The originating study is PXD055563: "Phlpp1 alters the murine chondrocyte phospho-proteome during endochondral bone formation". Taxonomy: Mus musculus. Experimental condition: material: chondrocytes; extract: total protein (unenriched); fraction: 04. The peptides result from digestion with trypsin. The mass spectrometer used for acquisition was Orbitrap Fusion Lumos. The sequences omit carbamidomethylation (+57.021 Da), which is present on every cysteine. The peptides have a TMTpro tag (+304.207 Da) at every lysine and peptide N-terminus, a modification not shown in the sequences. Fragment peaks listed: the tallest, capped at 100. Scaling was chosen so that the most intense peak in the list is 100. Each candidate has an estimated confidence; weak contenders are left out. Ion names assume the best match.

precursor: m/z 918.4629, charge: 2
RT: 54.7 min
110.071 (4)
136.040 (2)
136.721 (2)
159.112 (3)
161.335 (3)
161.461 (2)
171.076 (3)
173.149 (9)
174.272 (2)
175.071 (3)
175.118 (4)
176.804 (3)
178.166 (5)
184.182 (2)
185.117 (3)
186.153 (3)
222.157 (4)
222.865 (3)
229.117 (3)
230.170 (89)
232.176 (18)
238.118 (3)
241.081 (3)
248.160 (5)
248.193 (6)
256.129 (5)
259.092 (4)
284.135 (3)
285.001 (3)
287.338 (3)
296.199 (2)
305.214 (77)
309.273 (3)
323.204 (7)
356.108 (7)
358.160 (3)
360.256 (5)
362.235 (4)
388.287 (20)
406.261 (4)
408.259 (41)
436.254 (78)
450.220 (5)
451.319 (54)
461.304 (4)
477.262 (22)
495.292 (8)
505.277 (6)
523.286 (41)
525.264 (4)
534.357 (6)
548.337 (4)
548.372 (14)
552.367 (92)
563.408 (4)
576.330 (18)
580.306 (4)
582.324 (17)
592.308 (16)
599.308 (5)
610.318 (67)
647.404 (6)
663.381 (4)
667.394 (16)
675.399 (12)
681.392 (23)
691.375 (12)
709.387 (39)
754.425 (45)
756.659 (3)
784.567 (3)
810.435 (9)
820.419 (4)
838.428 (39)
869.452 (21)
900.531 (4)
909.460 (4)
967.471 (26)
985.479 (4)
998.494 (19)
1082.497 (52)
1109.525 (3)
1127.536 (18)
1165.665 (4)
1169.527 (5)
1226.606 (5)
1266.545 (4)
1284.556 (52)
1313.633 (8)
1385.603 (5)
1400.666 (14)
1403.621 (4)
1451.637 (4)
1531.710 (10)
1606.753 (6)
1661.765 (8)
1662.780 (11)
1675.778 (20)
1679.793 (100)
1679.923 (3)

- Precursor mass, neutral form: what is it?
  The neutral mass is 1834.911 Da, from (m/z − 1.00728) × 2.

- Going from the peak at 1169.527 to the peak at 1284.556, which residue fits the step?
  They sit 115.029 apart, and that matches aspartate (D) (residue mass 115.027).

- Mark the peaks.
  552.367 [y2], 436.254 [b1], 305.214 [cleaved tag], 610.318 [b3], 451.319 [y1], 1082.497 [b7], 1284.556 [b9], 754.425 [y4], 523.286 [b2], 408.259 [a1], 838.428 [b5], 709.387 [b4], 967.471 [b6], 681.392 [a4], 869.452 [y5], 998.494 [y6], 1127.536 [y7], 582.324 [a3], 667.394 [y3], 592.308 [b3-H2O], 1400.666 [y10], 691.375 [b4-H2O], 810.435 [a5], 495.292 [a2], 1313.633 [y9], 505.277 [b2-H2O], 534.357 [y2-H2O], 1169.527 [b8], 1226.606 [y8], 1385.603 [b10], 909.460 [parent-H2O++], 259.092 [int. EE], 1266.545 [b9-H2O], 820.419 [b5-H2O], 1109.525 [y7-H2O], 358.160 [int. VEE], 175.071 [int. SS], 241.081 [int. EE-H2O], 229.117 [int. VE]

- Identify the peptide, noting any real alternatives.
  MSSVEEDSDTK - 0.99